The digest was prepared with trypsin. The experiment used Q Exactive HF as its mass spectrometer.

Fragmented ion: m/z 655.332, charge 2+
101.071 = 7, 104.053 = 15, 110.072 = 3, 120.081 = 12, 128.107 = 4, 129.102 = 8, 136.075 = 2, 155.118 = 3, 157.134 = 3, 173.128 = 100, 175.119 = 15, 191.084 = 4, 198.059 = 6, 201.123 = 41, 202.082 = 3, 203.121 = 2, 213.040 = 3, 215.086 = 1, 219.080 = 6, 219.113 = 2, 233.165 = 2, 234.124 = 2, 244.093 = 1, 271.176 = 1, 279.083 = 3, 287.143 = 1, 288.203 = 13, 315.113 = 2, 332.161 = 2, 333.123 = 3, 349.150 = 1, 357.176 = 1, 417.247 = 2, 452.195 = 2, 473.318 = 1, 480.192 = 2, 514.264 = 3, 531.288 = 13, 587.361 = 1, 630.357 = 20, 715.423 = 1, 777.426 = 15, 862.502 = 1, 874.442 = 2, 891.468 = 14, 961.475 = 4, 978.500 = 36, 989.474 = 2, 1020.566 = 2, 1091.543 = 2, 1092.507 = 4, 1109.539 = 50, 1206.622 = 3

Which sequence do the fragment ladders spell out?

Converting the precursor at m/z 655.332 (2+) to neutral mass gives 1308.649 Da.

Reading the y ions from the C-terminus, with water plus a proton (19.018) as the start:
y1 175.119: +156.101 = R
y2 288.203: +113.084 = L/I
y3 417.247: +129.044 = E
y4 531.288: +114.041 = N
y5 630.357: +99.069 = V
y6 777.426: +147.069 = F
y7 891.468: +114.042 = N
y8 978.500: +87.032 = S
y9 1109.539: +131.039 = M
Remaining mass between the last y ion and MH+: 200.12 = a gap, perhaps L/I + S, or T + V

b fragments, read from the N-terminus, starting with one proton (1.007):
b2 201.123: +200.116 = a gap, perhaps L/I + S, or T + V
b3 332.161: +131.038 = M

That gives <gap 200.116>MSNFVNELR; these steps do not settle the rest. Any L could be I.

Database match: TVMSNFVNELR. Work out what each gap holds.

TV accounts for the 200.116 gap (calc. 200.116).
Its calculated mass is 1308.650 Da, and the precursor gives 1308.649.

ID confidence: 99%
Ions assigned:
104.053  imm. M
120.081  imm. F
173.128  a2+
175.119  y1+
191.084  internal-MS-CO
201.123  b2+
202.082  internal-SN
219.080  internal-MS
244.093  internal-NE
271.176  y2-NH3+
288.203  y2+
315.113  internal-MSN-H2O
332.161  b3+
333.123  internal-MSN
349.150  internal-SNF
357.176  internal-NEL
417.247  y3+
480.192  internal-MSNF
514.264  y4-NH3+
531.288  y4+
630.357  y5+
777.426  y6+
874.442  y7-NH3+
891.468  y7+
961.475  y8-NH3+
978.500  y8+
1092.507  y9-NH3+
1109.539  y9+